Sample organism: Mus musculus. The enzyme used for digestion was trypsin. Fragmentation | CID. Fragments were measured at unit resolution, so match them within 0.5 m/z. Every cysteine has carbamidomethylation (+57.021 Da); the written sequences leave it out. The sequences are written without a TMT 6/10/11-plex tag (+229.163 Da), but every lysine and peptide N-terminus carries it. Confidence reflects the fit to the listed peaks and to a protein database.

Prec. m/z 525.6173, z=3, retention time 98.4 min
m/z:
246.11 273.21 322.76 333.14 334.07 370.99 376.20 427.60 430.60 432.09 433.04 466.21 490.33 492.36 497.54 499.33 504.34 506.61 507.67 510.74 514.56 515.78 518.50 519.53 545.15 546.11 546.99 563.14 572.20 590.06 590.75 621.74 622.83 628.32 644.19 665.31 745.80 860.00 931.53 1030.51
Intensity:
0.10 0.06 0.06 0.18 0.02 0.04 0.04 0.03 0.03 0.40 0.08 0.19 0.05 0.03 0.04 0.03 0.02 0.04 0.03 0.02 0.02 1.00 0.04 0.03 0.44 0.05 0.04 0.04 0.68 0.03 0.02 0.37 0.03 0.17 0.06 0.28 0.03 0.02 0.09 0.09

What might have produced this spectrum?
1. WEEADAVIVSAR - 0.99

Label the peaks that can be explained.
246.11 → y(2)
322.76 → y(6)++
333.14 → y(3)
432.09 → y(4)
433.04 → y(4) iso1
466.21 → b(6)++
515.78 → y(10)++ or b(7)++
545.15 → y(5) or b(2)
572.20 → b(8)++
621.74 → b(9)++
665.31 → b(10)++
931.53 → b(6)
1030.51 → y(10) or b(7)

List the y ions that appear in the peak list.
y2, y3, y4 and y6.